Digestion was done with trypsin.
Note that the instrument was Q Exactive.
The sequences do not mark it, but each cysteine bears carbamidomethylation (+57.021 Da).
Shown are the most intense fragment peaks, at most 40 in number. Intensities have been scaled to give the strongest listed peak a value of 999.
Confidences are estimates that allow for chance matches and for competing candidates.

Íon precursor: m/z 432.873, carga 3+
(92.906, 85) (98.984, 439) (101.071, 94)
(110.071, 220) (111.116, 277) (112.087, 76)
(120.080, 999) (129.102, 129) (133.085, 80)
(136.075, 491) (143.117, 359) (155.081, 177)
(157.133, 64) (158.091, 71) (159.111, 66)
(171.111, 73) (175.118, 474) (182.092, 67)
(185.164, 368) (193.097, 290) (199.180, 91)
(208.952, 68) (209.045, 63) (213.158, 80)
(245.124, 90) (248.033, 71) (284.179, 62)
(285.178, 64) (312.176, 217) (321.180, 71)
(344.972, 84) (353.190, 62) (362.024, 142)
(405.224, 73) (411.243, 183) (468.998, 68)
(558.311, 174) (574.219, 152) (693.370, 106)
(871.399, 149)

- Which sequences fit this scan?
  {"QAGYGDFFVHR": "99%"}

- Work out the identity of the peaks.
  101.071 (a1), 110.071 (imm. H), 112.087 (imm. R-NH3), 120.080 (imm. F), 136.075 (imm. Y), 158.091 (y1-NH3), 175.118 (y1), 182.092 (b2-H2O), 312.176 (y2), 353.190 (y5++), 411.243 (y3), 558.311 (y4), 574.219 (b6-H2O)